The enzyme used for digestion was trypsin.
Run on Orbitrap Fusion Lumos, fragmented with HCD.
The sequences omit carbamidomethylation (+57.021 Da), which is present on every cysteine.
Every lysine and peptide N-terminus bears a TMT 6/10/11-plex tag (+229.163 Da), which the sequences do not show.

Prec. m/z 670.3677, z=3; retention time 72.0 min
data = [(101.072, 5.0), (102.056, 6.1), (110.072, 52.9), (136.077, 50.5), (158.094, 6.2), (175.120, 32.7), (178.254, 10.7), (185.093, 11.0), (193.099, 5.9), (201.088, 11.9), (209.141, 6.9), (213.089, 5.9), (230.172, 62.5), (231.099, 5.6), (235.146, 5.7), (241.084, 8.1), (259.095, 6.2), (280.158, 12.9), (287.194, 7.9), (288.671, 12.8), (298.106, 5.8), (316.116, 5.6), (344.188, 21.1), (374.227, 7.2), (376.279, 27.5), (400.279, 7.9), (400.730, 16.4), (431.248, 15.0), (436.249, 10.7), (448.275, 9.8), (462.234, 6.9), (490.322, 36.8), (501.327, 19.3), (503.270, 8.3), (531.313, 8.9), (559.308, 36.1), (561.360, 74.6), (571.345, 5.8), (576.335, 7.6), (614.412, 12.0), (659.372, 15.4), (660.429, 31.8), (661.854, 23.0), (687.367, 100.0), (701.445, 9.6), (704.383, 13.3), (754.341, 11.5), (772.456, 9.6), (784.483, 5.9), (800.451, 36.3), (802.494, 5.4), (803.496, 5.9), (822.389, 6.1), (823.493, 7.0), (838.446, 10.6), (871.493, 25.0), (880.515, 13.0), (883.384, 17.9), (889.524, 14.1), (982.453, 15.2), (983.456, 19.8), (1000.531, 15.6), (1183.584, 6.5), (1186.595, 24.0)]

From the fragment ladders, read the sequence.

Neutral mass 2008.081 Da (precursor m/z 670.3677, 3+).

Start at 19.018 (water plus a proton) and follow the y series from the C-terminus:
y1 376.279: +357.261 = K(+229.16)
y2 490.322: +114.043 = N
y3 561.360: +71.038 = A
y4 660.429: +99.069 = V
y5 823.493: +163.064 = Y
y6 880.515: +57.022 = G
How far from the last y ion to MH+? 1128.57 = a gap, left open

b series, N-terminal end first, starting from the mass of a proton (1.007):
b1 287.194: +286.187 = G with the terminal +229.16
b2 374.227: +87.033 = S
b3 431.248: +57.021 = G
b4 559.308: +128.060 = Q
b5 687.367: +128.059 = Q
b6 800.451: +113.084 = L/I
b7 871.493: +71.042 = A
b8 1000.531: +129.038 = E
b ion 1186.595: +186.064 = possibly W, or A + D, or E + G

Between the cleavages of b 1000.531 and y 880.515, by the precursor mass: 129.05 = E

The sequence assigned to this spectrum is GSGQQLAEEGYVANK, and its computed mass is 2008.063 Da. These steps cannot tell L from I.

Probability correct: 99%
Peak assignments: 376.279 y1 +K | 490.322 y2 +N | 561.360 y3 +A | 660.429 y4 +V | 823.493 y5 +Y | 880.515 y6 +G | 287.194 b1 +G | 374.227 b2 +S | 431.248 b3 +G | 559.308 b4 +Q | 687.367 b5 +Q | 800.451 b6 +L | 871.493 b7 +A | 1000.531 b8 +E | 1186.595 b10 +EG | 531.313 a4 | 659.372 a5 | 772.456 a6 | 201.088 internal AE | 231.099 internal EE-CO | 241.084 internal EE-H2O | 259.095 internal EE | 298.106 internal EEG-H2O | 316.116 internal EEG | 101.072 immonium Q | 102.056 immonium E | 136.077 immonium Y | 230.172 intact tag